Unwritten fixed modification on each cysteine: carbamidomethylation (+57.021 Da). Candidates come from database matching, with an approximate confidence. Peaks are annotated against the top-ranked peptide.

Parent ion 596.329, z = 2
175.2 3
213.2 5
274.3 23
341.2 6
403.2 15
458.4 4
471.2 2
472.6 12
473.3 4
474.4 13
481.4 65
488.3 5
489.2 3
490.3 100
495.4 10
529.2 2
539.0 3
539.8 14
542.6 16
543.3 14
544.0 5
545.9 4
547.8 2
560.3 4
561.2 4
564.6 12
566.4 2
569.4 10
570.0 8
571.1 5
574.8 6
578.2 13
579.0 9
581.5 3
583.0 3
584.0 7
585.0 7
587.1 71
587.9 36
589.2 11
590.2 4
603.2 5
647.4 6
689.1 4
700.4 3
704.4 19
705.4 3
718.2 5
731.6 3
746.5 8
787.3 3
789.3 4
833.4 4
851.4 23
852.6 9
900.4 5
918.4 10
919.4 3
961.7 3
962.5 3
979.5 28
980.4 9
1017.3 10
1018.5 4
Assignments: 490.3 is y8++, 587.1 is precursor-H2O++, 481.4 is y8-H2O++, 979.5 is y8+, 274.3 is y2+, 704.4 is b6+, 539.8 is y9++, 589.2 is b5-H2O+, 918.4 is b8+, 1017.3 is b9+, 488.3 is y4+, 213.2 is b2+, 900.4 is b8-H2O+, 1018.5 is b9+ iso1, 962.5 is y8-NH3+, 175.2 is y1+, 705.4 is b6+ iso1, 471.2 is y4-NH3+
Peptide call: IVNT[Phospho]VPITVR [98%]
Theoretical neutral mass: 1190.6424 Da
Matched intensity: 53%
Protein: NTPase KAP family P-loop domain-containing protein 1 (NKPD1, Q17RQ9)
Protein positions: 403-412
Precursor neutral mass: 1190.643 Da

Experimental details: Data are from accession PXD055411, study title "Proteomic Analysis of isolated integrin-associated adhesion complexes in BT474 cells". The sample was sourced from Homo sapiens. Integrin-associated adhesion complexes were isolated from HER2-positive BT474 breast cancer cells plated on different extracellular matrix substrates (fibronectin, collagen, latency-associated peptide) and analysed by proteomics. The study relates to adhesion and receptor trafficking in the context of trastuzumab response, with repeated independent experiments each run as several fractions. Sample conditions: strain: BT474; material: isolated integrin-associated adhesion complexes. Recorded on LTQ FT. Fragments were measured at unit resolution, so match them within 0.5 m/z.